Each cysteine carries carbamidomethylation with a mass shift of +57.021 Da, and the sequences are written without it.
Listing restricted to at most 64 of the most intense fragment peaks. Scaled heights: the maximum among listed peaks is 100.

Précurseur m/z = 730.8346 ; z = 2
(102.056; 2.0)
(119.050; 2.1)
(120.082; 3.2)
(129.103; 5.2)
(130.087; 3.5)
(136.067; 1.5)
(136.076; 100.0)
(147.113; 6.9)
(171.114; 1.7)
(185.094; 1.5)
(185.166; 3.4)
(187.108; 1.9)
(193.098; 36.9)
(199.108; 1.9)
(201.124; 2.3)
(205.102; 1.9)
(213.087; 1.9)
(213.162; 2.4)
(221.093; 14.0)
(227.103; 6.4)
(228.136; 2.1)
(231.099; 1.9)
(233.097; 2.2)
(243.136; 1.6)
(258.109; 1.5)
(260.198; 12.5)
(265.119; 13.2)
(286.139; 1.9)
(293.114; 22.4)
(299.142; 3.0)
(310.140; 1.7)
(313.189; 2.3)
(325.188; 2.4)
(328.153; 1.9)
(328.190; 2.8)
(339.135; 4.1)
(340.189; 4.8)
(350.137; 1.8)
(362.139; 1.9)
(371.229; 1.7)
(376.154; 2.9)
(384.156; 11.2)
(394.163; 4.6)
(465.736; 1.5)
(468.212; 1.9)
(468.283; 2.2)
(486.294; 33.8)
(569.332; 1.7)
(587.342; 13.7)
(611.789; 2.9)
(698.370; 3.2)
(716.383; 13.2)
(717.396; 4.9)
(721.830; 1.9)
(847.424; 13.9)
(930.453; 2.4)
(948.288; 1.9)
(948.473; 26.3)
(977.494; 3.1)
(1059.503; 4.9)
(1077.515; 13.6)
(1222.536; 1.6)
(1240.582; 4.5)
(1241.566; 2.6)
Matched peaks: immonium E (102.056), y1-H2O (129.103), y1-NH3 (130.087), immonium Y (136.076), y1 (147.113), TP-CO internal (171.114), a2 (193.098), TP internal (199.108), TM-CO internal (205.102), ET-H2O internal (213.087), b2 (221.093), PE internal (227.103), ET internal (231.099), TM internal (233.097), EL internal (243.136), y2 (260.198), YE-CO internal (265.119), YE internal (293.114), ETP-H2O internal (310.140), ETP internal (328.153), PEL internal (340.189), ETM internal (362.139), y3-H2O (371.229), YET-H2O internal (376.154), b3 (384.156), YET internal (394.163), y8-H2O²⁺ (465.736), y4-H2O (468.283), y4 (486.294), y5-H2O (569.332), y5 (587.342), y10-H2O²⁺ (611.789), y6-H2O (698.370), y6 (716.383), precursor-H2O²⁺ (721.830), y7 (847.424), y8 (948.473), y9-H2O (1059.503), y9 (1077.515), y10 (1240.582)
First choice: GYYETMETPELK (99%)
Calculated monoisotopic mass: 1459.6541 Da | Explained intensity: 87% | Bond coverage: 9 of 11 | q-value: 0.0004 | Order not fixed by the main ion series: G1-Y2, P9-E10

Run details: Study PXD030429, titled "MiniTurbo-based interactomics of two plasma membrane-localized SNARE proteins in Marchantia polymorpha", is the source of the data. The sample derives from Marchantia polymorpha. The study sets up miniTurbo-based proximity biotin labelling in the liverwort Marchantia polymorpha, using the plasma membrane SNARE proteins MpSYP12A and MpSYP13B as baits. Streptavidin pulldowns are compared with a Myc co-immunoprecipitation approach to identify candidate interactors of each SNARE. Streptavidin or Myc-Trap pulldown, on-bead trypsin digestion, stage-tip desalting; nanoLC C18 (EASY-nLC) coupled to Q Exactive (Plus), DDA Top10/Top15 HCD. Proteins were digested with trypsin. Instrument: Q Exactive (fragmentation by HCD).